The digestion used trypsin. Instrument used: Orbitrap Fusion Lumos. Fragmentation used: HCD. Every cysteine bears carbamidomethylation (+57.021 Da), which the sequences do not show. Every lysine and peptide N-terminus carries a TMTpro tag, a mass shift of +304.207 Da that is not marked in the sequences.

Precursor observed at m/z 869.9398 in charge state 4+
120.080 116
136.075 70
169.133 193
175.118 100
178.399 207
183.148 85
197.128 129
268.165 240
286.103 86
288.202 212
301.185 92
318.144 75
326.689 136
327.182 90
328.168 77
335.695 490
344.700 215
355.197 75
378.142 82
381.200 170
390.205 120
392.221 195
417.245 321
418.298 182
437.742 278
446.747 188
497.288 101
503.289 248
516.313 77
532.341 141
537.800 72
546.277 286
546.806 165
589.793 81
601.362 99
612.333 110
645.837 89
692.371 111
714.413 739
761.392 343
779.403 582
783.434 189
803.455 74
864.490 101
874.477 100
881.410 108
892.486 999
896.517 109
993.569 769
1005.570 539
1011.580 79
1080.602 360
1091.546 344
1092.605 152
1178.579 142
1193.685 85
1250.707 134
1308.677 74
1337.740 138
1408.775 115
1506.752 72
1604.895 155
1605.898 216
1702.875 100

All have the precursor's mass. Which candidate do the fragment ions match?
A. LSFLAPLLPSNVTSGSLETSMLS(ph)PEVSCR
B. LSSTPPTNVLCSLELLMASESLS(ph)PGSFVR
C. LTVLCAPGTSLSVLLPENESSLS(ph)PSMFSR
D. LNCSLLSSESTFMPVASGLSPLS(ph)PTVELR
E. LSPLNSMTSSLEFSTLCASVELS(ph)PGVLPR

Answer: D
Matches (b and y ions) = 2 for A, 2 for B, 2 for C, 20 for D and 2 for E.

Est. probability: 99%
Peak assignments: [(175.118, "y1"), (288.202, "y2"), (417.245, "y3"), (516.313, "y4"), (714.413, "y6"), (881.410, "y7"), (1091.546, "y9"), (546.277, "y9^2"), (1178.579, "y10"), (589.793, "y10^2"), (1506.752, "y14"), (1702.875, "y16"), (418.298, "b1"), (532.341, "b2"), (692.371, "b3"), (779.403, "b4"), (892.486, "b5"), (1005.570, "b6"), (1092.605, "b7"), (1308.677, "b9"), (783.434, "y7-98"), (392.221, "y7-98^2"), (896.517, "y8-98"), (993.569, "y9-98"), (497.288, "y9-98^2"), (1080.602, "y10-98"), (1193.685, "y11-98"), (1250.707, "y12-98"), (1337.740, "y13-98"), (1408.775, "y14-98"), (1604.895, "y16-98"), (761.392, "b4-18"), (874.477, "b5-18"), (864.490, "a5"), (169.133, "int(PV-28)"), (197.128, "int(PV)"), (268.165, "int(PVA)"), (328.168, "int(MPV)"), (355.197, "int(PVAS)"), (378.142, "int(PLS(ph))"), (120.080, "F immonium"), (1605.898, "y16-98+i")]